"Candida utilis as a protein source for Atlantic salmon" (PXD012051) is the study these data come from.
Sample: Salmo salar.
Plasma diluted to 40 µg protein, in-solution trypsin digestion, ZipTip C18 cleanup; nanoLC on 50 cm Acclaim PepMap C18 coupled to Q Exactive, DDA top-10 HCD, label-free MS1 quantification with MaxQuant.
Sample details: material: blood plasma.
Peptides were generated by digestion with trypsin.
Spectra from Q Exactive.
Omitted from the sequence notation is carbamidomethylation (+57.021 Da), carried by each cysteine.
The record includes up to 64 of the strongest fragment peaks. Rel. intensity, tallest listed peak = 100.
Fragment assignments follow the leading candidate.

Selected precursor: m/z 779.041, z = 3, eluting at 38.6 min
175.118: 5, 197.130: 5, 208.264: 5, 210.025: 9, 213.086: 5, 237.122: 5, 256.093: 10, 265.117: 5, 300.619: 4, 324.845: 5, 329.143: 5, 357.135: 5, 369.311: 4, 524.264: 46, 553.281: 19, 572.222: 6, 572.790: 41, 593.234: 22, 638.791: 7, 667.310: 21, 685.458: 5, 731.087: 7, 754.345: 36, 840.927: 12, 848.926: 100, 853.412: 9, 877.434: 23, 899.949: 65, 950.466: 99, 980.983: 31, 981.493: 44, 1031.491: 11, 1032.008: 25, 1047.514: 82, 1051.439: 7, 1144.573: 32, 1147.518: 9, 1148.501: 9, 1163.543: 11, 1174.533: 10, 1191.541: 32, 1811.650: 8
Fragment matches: 175.118: y1 +R; 667.310: y6; 754.345: y7 +S; 853.412: y8 +V; 950.466: y9 +P; 1047.514: y10 +P; 524.264: y10(2+); 1144.573: y11 +P; 572.790: y11(2+); 848.926: y16(2+); 980.983: y18(2+) +YT; 1191.541: b11; 256.093: b3-H2O; 357.135: b4-H2O; 1163.543: a11; 197.130: int. PV; 237.122: int. TY-CO; 265.117: int. TY; 553.281: int. PARNN; 981.493: y18(2+)+i
Match: GSETYTPARNNPPPVSGGSQYR 99%
PTMs: none
Monoisotopic mass: 2334.0989 Da
Share of listed intensity explained: 71%
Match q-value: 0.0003
Observed mass: 2334.101 Da
Order taken from the database: G1-T4, Y5-T6, P7-N11, G17-Y21